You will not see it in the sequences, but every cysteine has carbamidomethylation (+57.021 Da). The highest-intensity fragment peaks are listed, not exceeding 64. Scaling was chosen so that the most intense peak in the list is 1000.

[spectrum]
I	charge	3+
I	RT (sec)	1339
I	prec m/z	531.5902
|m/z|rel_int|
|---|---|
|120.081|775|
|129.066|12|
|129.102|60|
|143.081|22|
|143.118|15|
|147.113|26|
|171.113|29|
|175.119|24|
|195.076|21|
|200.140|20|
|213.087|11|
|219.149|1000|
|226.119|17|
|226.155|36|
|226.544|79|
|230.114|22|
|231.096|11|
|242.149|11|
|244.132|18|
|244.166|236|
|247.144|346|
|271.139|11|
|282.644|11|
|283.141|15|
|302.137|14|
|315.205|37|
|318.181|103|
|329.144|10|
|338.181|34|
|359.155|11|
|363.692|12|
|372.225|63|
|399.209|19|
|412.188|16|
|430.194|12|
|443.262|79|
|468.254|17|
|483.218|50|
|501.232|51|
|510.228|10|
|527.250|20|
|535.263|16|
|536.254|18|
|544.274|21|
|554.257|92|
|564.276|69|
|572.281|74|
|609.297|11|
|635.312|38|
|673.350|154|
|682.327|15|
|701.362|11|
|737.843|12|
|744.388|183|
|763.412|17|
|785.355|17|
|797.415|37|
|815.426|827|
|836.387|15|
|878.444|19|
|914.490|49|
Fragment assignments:
y(4)+: 564.276
y(5)+: 635.312
y(2)+: 338.181
y(1)+: 175.119
b(2)+: 230.114
y(7)+: 878.444
y(6)+: 763.412
y(11)++: 682.327
y(12)-NH3++: 737.843
y(10)-NH3++: 609.297
y(4)++: 282.644
b(3)+: 359.155
b(2)-NH3+: 213.087
Plausible peptides:
  TQEQDLDKAPEYR [fairly high]
Chemical formula: C67H105N19O26
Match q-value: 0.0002
Source protein: Coatomer subunit beta (FOMPIDRAFT_1159068, S8FZ77)
Neutral mass: 1591.749 Da
Stretches of unproven order: T1-Q2, Q4-L6, P10-E11
Probable second peptide in the scan: FVAATEAGAPK (2+, m/z 531.28): y(1)+ 147.113, y(2)+ 244.166, b(2)+ 247.144, y(3)+ 315.205, b(3)+ 318.181, y(4)+ 372.225, y(5)+ 443.262, y(7)+ 673.350, y(8)+ 744.388, y(9)+ 815.426, y(10)+ 914.490

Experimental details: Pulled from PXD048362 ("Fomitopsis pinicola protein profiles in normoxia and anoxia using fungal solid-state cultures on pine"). Organism: Fomitopsis pinicola. Digestion enzyme: trypsin. Tandem mass spectra were obtained on Orbitrap Exploris 480.